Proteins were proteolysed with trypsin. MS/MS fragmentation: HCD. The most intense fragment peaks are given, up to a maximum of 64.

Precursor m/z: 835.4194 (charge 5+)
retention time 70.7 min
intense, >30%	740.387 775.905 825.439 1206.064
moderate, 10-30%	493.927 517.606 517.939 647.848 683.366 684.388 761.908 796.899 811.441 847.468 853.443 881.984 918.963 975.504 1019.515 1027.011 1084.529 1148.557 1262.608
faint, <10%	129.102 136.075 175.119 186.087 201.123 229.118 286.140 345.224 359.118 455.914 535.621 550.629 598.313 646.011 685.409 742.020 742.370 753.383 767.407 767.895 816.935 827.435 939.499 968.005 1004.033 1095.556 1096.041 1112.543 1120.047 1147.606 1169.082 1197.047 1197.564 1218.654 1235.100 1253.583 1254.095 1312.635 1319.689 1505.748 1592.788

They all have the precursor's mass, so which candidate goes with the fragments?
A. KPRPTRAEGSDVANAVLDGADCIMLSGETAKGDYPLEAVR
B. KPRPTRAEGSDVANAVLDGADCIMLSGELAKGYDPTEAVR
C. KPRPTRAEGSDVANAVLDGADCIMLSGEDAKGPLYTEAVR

It is A, KPRPTRAEGSDVANAVLDGADCIMLSGETAKGDYPLEAVR. Matched b and y ion counts: 35 for A, 32 for B and 32 for C.

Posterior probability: 99%
Annotated peaks: y1 at 175.119 | y3 at 345.224 | y7 at 847.468 | y9 at 1019.515 | y10 at 1147.606 | y11 at 1218.654 | y12 at 1319.689 | y14 at 1505.748 | y14++ at 753.383 | y15 at 1592.788 | y15++ at 796.899 | y16++ at 853.443 | y17++ at 918.963 | y18++ at 975.504 | y19++ at 1027.011 | y20++ at 1084.529 | y21++ at 1120.047 | y22++ at 1148.557 | y23++ at 1206.064 | y24++ at 1262.608 | b11++ at 598.313 | b12++ at 647.848 | b13++ at 683.366 | b13+++ at 455.914 | b14++ at 740.387 | b14+++ at 493.927 | b15++ at 775.905 | b15+++ at 517.606 | b16++ at 825.439 | b16+++ at 550.629 | b17++ at 881.984 | b18++ at 939.499 | b19++ at 968.005 | b22++ at 1112.543 | b23++ at 1169.082 | y24-NH3++ at 1254.095 | b16-NH3++ at 816.935 | internal-AN at 186.087 | internal-LS at 201.123 | internal-LD at 229.118 | internal-DVA at 286.140 | internal-DGAD at 359.118 | immonium Y at 136.075 | b15+++ isotope at 517.939